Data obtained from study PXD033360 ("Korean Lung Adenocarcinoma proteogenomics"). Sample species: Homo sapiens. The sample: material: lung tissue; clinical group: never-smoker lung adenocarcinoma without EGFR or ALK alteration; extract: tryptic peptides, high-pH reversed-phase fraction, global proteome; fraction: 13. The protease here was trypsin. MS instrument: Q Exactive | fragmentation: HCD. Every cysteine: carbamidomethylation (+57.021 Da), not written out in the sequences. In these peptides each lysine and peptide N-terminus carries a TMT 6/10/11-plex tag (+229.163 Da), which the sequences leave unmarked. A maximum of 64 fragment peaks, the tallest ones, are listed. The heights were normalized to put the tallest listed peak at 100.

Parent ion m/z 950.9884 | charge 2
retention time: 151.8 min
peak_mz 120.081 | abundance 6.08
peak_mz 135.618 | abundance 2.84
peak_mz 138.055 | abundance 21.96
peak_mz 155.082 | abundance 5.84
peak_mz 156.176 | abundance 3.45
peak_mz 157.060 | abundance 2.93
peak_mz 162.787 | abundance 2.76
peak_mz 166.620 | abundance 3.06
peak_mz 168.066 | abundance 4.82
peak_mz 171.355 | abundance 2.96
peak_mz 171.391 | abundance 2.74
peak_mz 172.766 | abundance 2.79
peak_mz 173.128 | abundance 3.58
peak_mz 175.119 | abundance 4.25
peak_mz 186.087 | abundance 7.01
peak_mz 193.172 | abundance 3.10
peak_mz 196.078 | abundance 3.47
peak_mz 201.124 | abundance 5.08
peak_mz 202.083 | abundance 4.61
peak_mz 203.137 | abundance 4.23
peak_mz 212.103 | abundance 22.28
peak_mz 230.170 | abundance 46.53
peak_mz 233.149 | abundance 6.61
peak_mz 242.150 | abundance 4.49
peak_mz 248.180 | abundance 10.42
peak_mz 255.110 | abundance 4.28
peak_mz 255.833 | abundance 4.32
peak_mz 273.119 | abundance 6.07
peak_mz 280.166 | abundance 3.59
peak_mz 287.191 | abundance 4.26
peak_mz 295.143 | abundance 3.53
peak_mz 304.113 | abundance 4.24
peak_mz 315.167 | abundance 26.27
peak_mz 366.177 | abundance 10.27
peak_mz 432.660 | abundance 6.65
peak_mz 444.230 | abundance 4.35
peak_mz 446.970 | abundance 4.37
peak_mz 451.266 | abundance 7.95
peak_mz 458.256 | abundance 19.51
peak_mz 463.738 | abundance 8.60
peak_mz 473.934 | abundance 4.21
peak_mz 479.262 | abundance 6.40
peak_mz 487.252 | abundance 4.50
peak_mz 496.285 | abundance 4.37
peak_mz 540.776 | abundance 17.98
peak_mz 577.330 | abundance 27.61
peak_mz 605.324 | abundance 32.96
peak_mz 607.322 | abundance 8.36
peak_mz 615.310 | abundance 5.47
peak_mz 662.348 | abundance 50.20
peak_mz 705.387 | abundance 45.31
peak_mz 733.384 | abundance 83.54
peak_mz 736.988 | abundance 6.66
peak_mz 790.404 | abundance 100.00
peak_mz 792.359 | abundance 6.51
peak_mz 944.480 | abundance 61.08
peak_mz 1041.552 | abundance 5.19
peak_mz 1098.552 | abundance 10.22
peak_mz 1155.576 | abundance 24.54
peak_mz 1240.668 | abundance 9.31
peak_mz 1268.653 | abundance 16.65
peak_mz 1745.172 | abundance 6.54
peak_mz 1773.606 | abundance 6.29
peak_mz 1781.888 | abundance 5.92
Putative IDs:
1. GGGGFGAGPGPGGLQSGQTI [firm, 99%]
Modifications: only the fixed ones
Monoisotopic mass: 1899.9642 Da
Intensity explained: 73%
Protein: Transcriptional regulator protein Pur-beta (PURB, Q96QR8)
Protein positions: 153-172
Identified fragments: 120.08 (F immonium), 155.08 (int(GP)), 186.09 (int(GQ)), 212.10 (int(GPG)), 230.17 (cleaved tag), 233.15 (y2), 242.15 (int(LQ)), 255.11 (int(QSG-18)), 273.12 (int(QSG)), 287.19 (b1), 366.18 (int(PGPGG)), 458.26 (b4), 479.26 (int(PGPGGL)), 487.25 (y5-18), 577.33 (a5), 605.32 (b5), 615.31 (y6-18), 662.35 (b6), 705.39 (a7), 733.38 (b7), 790.40 (b8), 944.48 (b10), 1098.55 (b12), 1155.58 (b13), 1240.67 (a14), 1268.65 (b14)